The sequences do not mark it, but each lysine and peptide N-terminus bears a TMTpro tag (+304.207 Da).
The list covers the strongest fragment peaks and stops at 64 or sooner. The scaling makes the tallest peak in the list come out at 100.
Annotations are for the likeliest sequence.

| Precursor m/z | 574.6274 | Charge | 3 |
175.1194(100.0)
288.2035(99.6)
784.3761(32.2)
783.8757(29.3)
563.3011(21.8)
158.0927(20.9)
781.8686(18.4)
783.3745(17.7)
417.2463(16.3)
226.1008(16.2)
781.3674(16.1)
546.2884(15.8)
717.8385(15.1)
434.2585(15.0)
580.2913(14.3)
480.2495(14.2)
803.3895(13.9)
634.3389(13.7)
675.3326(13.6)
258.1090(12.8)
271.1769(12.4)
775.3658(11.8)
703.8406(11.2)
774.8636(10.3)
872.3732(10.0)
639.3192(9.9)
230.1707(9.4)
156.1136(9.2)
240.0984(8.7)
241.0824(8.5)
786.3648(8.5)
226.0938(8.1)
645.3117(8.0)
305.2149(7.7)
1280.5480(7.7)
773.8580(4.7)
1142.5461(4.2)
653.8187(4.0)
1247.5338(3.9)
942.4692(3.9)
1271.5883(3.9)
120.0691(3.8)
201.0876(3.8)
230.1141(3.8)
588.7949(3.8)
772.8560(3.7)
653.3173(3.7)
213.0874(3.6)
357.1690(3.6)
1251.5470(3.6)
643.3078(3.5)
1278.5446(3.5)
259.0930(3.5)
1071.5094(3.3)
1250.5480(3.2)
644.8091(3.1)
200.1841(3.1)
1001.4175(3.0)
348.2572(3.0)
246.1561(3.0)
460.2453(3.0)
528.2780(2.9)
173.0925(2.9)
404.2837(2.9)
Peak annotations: y1 175.1194; y2 288.2035; y3 417.2463; y4 546.2884; y5 675.3326; y6 803.3895; y7^2+ 480.2495; y9^2+ 580.2913; y10^2+ 644.8091; b1 434.2585; b2 563.3011; b3 634.3389; b5^2+ 460.2453; b7^2+ 588.7949; b8^2+ 653.3173; b9^2+ 717.8385; y1-17 158.0927; y2-17 271.1769; y4-18 528.2780; y6-17 786.3648; y7-17 942.4692; y8-17 1071.5094; y9-17 1142.5461; y10-17 1271.5883; EA-28 internal 173.0925; EA internal 201.0876; QE-28 internal 230.1141; QE-18 internal 240.0984; EE-18 internal 241.0824; QE internal 258.1090; EE internal 259.0930; whole tag 305.2149; b8^2+ isotope 653.8187
Match: EEAERQEEELR - 99%
Error: +3.0 ppm | Intensity explained: 63% | Bond coverage: 10 of 10 | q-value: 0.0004 | Source protein: Capping protein inhibiting regulator of actin dynamics (Cracd, A0ABK0LCY4) | Neutral mass: 1720.860 Da

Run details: Species sampled: Rattus norvegicus. The sample: material: whole brain. enzyme=trypsin. Instrument: Orbitrap Fusion, HCD.